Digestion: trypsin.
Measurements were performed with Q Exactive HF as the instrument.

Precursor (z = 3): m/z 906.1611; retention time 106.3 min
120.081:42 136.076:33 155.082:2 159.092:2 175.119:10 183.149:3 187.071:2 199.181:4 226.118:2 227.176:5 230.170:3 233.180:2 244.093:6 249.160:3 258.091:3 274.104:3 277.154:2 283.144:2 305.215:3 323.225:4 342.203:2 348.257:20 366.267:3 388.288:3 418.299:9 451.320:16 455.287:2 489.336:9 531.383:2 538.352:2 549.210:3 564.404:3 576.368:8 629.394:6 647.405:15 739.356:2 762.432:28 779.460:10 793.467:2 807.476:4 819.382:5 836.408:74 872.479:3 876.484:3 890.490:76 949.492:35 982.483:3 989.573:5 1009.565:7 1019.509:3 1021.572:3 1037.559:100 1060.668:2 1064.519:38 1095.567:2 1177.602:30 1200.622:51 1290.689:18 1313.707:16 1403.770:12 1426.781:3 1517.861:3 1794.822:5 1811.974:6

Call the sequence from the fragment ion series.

Precursor: m/z 906.1611; charge: 3+; neutral mass: 2715.461 Da.

y ladder as read from the C-terminus, with water plus a proton (19.018) as the base:
y1 175.119: +156.101 = R
y(n) 739.356: +564.237 = a gap, not read here
y(n) 836.408: +97.052 = P
y(n) 949.492: +113.084 = L/I
y(n) 1064.519: +115.027 = D
y(n) 1177.602: +113.083 = L/I
y(n) 1290.689: +113.087 = L/I
y(n) 1403.770: +113.081 = L/I
Interval from the last y ion to the full peptide (MH+): 1312.70 = a gap, not read here

Stepping through the b ions from the N-terminus, beginning from a proton (1.007):
b1 418.299: +417.292 = L/I with the terminal +304.21
b2 489.336: +71.037 = A
b3 576.368: +87.032 = S
b4 647.405: +71.037 = A
b5 762.432: +115.027 = D
b6 890.490: +128.058 = Q
b7 1037.559: +147.069 = F
b8 1200.622: +163.063 = Y
b9 1313.707: +113.085 = L/I
b10 1426.781: +113.074 = L/I

Sequence with mass gaps: [+304.2071]-LASADQFYLLLLDLP[564.237 Da]R. Leu and Ile weigh the same, so both are written L.

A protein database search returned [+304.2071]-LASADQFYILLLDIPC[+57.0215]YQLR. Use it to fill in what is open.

564.237 Da is C[+57.0215]YQL, whose residues add up to 564.237.
Its calculated mass is 2715.463 Da, and the precursor gives 2715.461.

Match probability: 99%
Peaks accounted for:
b7+	1037.559
b6+	890.490
y6+	836.408
b8+	1200.622
imm. F	120.081
y8+	1064.519
y7+	949.492
imm. Y	136.076
y9+	1177.602
b5+	762.432
y10+	1290.689
b9+	1313.707
b4+	647.405
y11+	1403.770
y1+	175.119
b2+	489.336
b1+	418.299
b3+	576.368
a7+	1009.565
b4-H2O+	629.394
internal-DQ	244.093
y6-NH3+	819.382
internal-IL	227.176
internal-IL-CO	199.181
intact tag	305.215
internal-YI-CO	249.160
internal-PC[+57.0215]YQ	549.210
b10+	1426.781
b6-H2O+	872.479
internal-PC[+57.0215]	258.091
internal-SAD	274.104
y5+	739.356
internal-AD	187.071
internal-LLLD	455.287
internal-LLD	342.203
internal-YI	277.154